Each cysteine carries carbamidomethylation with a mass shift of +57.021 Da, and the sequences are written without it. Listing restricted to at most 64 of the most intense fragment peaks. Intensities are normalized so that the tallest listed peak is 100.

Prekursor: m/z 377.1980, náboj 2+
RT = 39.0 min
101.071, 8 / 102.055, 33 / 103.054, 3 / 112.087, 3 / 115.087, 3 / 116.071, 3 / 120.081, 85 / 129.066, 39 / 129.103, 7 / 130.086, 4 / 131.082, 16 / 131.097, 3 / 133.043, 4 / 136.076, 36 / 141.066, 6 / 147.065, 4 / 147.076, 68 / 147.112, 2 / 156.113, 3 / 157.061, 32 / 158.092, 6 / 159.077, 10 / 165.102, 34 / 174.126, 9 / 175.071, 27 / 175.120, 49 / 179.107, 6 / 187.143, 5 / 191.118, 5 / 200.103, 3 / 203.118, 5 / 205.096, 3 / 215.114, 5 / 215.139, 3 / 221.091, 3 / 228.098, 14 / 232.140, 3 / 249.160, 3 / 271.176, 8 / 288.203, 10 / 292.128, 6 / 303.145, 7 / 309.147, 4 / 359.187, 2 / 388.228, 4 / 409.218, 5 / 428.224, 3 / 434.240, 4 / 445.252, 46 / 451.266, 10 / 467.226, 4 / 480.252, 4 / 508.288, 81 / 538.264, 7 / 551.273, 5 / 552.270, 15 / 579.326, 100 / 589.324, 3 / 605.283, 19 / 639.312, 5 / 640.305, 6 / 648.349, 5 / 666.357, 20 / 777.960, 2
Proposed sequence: SSAGYLR [near certain, 99%]
Modifications: none
Share of listed intensity explained: 60%
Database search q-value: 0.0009
Residues the ladder does not order: none
Fragment ions:
* 101.071 = internal AG-CO
* 112.087 = imm(R-NH3)
* 129.066 = internal AG
* 131.082 = internal SA-CO
* 136.076 = imm(Y)
* 141.066 = internal SA-H2O
* 147.076 = a2
* 157.061 = b2-H2O
* 158.092 = y1-NH3
* 159.077 = internal SA
* 175.071 = b2
* 175.120 = y1
* 221.091 = internal GY
* 228.098 = b3-H2O
* 271.176 = y2-NH3
* 288.203 = y2
* 292.128 = internal AGY
* 434.240 = y3-NH3
* 451.266 = y3
* 508.288 = y4
* 579.326 = y5
* 648.349 = y6-H2O
* 666.357 = y6

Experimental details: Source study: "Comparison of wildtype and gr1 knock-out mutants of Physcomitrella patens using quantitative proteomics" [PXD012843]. Biological source: Physcomitrium patens. Sample details: material: protonema; treatment: high light; time: 1 h; mixed genotypes: wild type background (plastid roGFP2 sensor line) and gr1 knockout. Proteins were subjected to digestion with trypsin. Setup: Q Exactive, HCD.